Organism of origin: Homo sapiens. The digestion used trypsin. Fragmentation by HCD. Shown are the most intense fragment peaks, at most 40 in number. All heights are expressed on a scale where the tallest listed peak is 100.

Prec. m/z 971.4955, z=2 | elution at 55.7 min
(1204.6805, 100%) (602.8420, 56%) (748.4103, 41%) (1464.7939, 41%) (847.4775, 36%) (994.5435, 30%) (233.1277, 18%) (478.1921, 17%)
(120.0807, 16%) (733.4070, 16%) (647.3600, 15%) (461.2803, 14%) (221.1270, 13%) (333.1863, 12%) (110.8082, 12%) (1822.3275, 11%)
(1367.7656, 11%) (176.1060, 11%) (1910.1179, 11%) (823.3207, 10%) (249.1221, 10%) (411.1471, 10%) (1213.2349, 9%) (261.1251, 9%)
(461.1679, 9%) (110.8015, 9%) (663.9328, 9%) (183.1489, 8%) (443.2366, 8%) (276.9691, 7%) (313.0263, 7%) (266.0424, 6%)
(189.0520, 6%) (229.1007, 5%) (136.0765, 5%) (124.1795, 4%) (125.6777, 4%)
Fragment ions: 333.1863 -> y3, 461.2803 -> y4, 647.3600 -> y5, 748.4103 -> y6, 847.4775 -> y7, 994.5435 -> y8, 1204.6805 -> y10, 602.8420 -> y10++, 1464.7939 -> y12, 249.1221 -> b2, 478.1921 -> b4, 461.1679 -> b4-NH3, 221.1270 -> a2, 120.0807 -> immonium F, 136.0765 -> immonium Y
Assignment: FTNDPYPLFVTWKTGR
ID confidence: 0.99
Close rivals: none close
Molecular formula: C93H132N22O24 | Mass error: -1.0 ppm | Bonds covered: 9 of 15 | Source protein: AMMECR1-like protein (AMMECR1L, Q6DCA0) | Location: 131-146 | Species: Homo sapiens | Stretches of unproven order: F1-T2, N3-D4, P5-Y6, P7-L8, T14-R16